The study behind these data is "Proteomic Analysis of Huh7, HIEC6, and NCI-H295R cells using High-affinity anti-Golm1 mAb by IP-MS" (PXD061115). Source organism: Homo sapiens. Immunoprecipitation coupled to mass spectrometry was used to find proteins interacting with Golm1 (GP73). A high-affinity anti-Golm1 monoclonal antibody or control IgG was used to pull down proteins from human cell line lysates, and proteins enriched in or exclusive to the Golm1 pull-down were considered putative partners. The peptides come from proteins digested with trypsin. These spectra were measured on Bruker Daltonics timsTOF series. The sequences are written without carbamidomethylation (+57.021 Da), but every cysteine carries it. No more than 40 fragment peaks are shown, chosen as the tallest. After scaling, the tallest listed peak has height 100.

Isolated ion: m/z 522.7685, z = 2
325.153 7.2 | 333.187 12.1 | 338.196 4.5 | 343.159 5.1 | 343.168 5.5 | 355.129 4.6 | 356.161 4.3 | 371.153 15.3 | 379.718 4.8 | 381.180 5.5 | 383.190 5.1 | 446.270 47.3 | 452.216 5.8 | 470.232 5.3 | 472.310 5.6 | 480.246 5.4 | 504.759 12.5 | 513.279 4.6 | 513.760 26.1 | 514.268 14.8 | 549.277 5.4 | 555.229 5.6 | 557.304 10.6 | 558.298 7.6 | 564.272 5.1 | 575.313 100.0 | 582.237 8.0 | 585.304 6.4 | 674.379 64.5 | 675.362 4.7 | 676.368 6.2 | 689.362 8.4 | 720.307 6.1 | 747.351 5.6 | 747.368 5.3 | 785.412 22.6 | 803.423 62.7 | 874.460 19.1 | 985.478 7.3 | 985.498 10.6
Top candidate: (+42.01)-QAEVELASR
Estimated probability: 0.90
Formula: C43H73N13O17
Precursor mass error: -2.2 ppm
Bonds covered: 6 of 8
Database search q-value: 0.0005
From protein: Plectin (PLEC, Q15149)
Protein positions: 1649-1657
Measured neutral mass: 1043.522 Da
Stretches of unproven order: A7-R9
Annotation: {"y3": 333.187, "a3": 343.159, "b3": 371.153, "y4": 446.270, "b4-18": 452.216, "precursor-18(2+)": 513.760, "y5-18": 557.304, "y5": 575.313, "b5-17": 582.237, "y6": 674.379, "y7-18": 785.412, "y7": 803.423, "y8": 874.460}